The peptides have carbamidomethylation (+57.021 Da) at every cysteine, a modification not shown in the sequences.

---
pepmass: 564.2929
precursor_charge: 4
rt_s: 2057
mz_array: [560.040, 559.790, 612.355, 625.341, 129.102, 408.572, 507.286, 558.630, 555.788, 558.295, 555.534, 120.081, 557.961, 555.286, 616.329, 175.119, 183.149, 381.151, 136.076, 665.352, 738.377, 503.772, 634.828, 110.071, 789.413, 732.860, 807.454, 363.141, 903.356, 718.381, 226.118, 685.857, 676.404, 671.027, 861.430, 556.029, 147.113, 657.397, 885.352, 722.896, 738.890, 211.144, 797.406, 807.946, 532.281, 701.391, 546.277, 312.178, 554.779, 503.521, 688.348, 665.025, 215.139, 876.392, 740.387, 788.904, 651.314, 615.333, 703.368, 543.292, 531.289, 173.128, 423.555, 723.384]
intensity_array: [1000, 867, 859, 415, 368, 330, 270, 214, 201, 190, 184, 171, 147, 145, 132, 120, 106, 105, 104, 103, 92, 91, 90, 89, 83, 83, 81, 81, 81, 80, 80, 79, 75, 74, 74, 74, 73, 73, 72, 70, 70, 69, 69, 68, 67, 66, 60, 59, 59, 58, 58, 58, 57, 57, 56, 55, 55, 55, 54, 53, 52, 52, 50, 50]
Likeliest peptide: ENHPYFDKPLFIVGREHR
Est. probability: 90%
Molecular formula: C104H152N30O27
Calculated monoisotopic mass: 2253.1443 Da
Mass error: -0.8 ppm
Bond coverage: 8 of 17
Observed mass: 2253.142 Da
Matched peaks:
- 110.071: imm H
- 120.081: imm F
- 136.076: imm Y
- 175.119: y1
- 183.149: internal-PL-CO
- 211.144: internal-PL
- 312.178: y2
- 363.141: b3-H2O
- 381.151: b3
- 408.572: y10^3
- 503.521: y16^4
- 503.772: y16^4+i
- 507.286: y8^2
- 559.790: parent-H2O^4
- 560.040: parent-NH3^4
- 612.355: y10^2
- 625.341: y15^3
- 651.314: internal-PYFDK
- 671.027: y16^3
- 676.404: y11^2
- 807.454: y13^2
- 885.352: b7-H2O
- 903.356: b7

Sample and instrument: Sample details: run type: standard. Fragmentation was done with HCD. Source: synthetic peptides.